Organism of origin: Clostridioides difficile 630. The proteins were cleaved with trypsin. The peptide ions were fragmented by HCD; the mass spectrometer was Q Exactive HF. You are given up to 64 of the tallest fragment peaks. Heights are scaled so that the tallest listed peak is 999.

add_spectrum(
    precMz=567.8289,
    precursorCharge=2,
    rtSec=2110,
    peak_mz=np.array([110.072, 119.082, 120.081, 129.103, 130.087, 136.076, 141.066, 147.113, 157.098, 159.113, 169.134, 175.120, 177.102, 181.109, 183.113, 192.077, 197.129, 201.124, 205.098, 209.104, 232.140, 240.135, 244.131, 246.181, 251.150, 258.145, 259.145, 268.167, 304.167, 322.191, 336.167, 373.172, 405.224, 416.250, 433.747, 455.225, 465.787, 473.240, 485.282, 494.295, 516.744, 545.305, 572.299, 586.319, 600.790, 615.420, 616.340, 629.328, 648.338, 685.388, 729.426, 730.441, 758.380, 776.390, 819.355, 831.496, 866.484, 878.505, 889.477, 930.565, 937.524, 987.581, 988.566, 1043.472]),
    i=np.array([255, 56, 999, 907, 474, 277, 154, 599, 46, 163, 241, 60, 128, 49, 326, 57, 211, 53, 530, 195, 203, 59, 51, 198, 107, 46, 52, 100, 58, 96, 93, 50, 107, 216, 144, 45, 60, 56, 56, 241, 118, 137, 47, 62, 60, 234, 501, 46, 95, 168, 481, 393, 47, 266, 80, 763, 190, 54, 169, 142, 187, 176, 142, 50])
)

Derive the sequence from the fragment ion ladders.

The 2+ precursor ion, m/z 567.8289, has neutral mass 1133.643 Da.

The y-ion series, read from the C-terminus, with a start of 19.018 (water plus a proton):
y1 147.113: +128.095 = K
y2 246.181: +99.068 = V
y? 615.420: +369.239 = a stretch that the mass alone does not identify
y? 730.441: +115.021 = D
y? 831.496: +101.055 = T
y? 930.565: +99.069 = V
y? 987.581: +57.016 = G
From the last y ion to the intact peptide (MH+): 147.07 = F

b fragments, read from the N-terminus, starting with one proton (1.007):
b2 205.098: +204.091 = a gap that may be F + G (this step gives no order)
b3 304.167: +99.069 = V
b? 648.338: +344.171 = a stretch that the mass alone does not identify
b? 776.390: +128.052 = Q
b? 889.477: +113.087 = L/I
Spacing between the final b ion and MH+ minus water: 227.16 = a gap that may be K + V (this step gives no order)

Between the cleavages of b 648.338 and y 615.420, by the precursor mass: 128.10 = K

So the match is FGVTDKQIVK, and its mass works out to 1133.644 Da. The steps do not tell L from I, so the letters chosen there are not shown by the ladders.

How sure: very high
Fragment assignments:
* 147.113 = y1
* 246.181 = y2
* 615.420 = y5
* 730.441 = y6
* 831.496 = y7
* 416.250 = y7^2+
* 930.565 = y8
* 465.787 = y8^2+
* 987.581 = y9
* 494.295 = y9^2+
* 205.098 = b2
* 304.167 = b3
* 648.338 = b6
* 776.390 = b7
* 889.477 = b8
* 129.103 = y1-H2O
* 130.087 = y1-NH3
* 485.282 = y9-H2O^2+
* 758.380 = b7-H2O
* 177.102 = a2
* 157.098 = internal GV
* 183.113 = internal VT-H2O
* 201.124 = internal VT
* 240.135 = internal GVT-H2O
* 244.131 = internal DK
* 258.145 = internal GVT
* 373.172 = internal GVTD
* 120.081 = immonium F